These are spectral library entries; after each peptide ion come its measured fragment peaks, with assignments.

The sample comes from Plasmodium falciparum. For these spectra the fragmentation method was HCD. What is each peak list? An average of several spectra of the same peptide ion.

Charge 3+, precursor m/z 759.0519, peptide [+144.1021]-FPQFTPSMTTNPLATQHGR
669.343:999 (y6)
879.479:913 (y8)
598.305:547 (y5)
747.395:455 (b5-H2O)
517.290:444 (b3)
664.358:392 (b4)
226.119:314 (internal PQ)
603.311:298
765.404:278 (b5)
782.426:242 (y7)
636.362:187 (a4)
145.109:181 (whole tag)
440.243:174 (y8^2)
369.199:154 (y3)
179.048:152
497.258:145 (y4)
949.490:141 (b7)
721.375:139
766.378:136
291.215:136
993.520:131 (y9)
456.224:127
837.409:125
292.178:123 (b1)
952.437:122
474.269:111
167.081:111 (internal PS-H2O)
183.149:108 (internal PL-CO)
185.092:106 (internal PS)
373.187:104 (internal PQF)
931.481:98 (b7-H2O)
862.459:89 (b6)
362.253:88
136.076:84
652.318:83 (y6-NH3)
489.294:77 (a3)
399.170:73
291.134:69
211.144:67 (internal PL)
767.371:67
162.022:64
651.329:63 (y6-H2O)
632.808:62
404.299:62
157.097:60 (internal PS-CO)
632.270:59 (internal PSMTTN)
474.234:54 (internal PQFT)
614.260:54
591.294:52
232.140:52 (y2)
480.238:51
175.119:48 (y1)
457.234:48
195.087:48 (internal HG)
186.091:47
148.929:47
308.161:47
511.298:46
148.903:44
388.267:44
148.923:44
1035.477:43
198.123:42 (internal PQ-CO)
792.412:41
Chance of being right: 99%